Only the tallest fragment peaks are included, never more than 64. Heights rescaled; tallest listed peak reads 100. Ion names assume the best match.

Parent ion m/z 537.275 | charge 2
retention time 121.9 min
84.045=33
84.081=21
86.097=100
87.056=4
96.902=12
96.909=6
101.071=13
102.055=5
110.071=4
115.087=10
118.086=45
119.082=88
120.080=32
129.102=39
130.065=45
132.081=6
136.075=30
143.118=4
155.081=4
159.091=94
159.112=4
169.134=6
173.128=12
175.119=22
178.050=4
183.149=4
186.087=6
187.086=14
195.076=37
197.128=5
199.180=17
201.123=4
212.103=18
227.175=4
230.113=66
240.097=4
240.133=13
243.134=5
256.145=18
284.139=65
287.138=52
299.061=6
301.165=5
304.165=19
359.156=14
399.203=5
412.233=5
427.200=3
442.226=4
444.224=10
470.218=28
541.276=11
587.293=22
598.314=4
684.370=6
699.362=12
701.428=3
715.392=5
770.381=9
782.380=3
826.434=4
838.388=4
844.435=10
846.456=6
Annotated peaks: 118.086 -> y1, 304.165 -> y2, 587.293 -> y4, 715.392 -> y5, 844.435 -> y6, 230.113 -> b2, 359.156 -> b3, 770.381 -> b6, 212.103 -> b2-18, 284.139 -> b5-17^2+, 412.233 -> int. KPW, 470.218 -> int. PWW, 541.276 -> int. EKPW, 598.314 -> int. KPWW, 84.045 -> imm E-18, 84.081 -> imm K-17, 101.071 -> imm Q, 102.055 -> imm E, 159.091 -> imm W
ID: TQEKPWWV
Chance of being right: 99%
Competing matches: -
Formula: C52H72N12O13; Calculated mass: 1072.5342 Da; Explained intensity: 42%; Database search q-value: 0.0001; Observed mass: 1072.535 Da

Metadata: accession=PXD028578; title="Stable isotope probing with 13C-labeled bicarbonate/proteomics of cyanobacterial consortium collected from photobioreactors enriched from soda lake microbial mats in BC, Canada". The enzyme used for digestion was trypsin. MS instrument: Q Exactive | fragmentation: HCD.